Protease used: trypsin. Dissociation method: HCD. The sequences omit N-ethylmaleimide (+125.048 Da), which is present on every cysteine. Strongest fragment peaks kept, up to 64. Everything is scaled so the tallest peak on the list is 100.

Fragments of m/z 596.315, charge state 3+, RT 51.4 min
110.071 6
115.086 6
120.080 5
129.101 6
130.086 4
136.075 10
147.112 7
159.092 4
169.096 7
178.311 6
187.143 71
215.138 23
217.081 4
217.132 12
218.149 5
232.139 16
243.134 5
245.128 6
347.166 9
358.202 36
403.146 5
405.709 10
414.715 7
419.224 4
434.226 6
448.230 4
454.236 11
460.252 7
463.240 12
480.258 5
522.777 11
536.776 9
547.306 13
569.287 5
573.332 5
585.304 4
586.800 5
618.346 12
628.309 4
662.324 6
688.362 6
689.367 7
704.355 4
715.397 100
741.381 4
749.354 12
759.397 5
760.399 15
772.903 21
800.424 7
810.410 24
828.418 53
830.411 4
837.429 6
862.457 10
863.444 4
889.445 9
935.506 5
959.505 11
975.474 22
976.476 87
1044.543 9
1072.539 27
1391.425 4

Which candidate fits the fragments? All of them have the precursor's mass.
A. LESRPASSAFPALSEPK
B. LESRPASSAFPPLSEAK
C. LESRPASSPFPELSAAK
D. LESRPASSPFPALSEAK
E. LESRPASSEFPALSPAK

Candidate D.

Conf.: 0.99
Peak assignments: imm F at 120.080; y1-H2O at 129.101; y1-NH3 at 130.086; y1 at 147.112; int PA at 169.096; a2 at 215.138; int ES at 217.081; int PF-CO at 217.132; y2 at 218.149; b2 at 243.134; int PF at 245.128; y7²⁺ at 358.202; b8-H2O²⁺ at 405.709; b8²⁺ at 414.715; y4 at 434.226; b9-H2O²⁺ at 454.236; b9²⁺ at 463.240; y9²⁺ at 480.258; b10²⁺ at 536.776; y5 at 547.306; int PALSEA at 569.287; b11²⁺ at 585.304; y6 at 618.346; y7 at 715.397; b7 at 741.381; y15²⁺ at 772.903; a8 at 800.424; b8-H2O at 810.410; b8 at 828.418; y16²⁺ at 837.429; y8 at 862.457; y9 at 959.505; a10 at 1044.543; b10 at 1072.539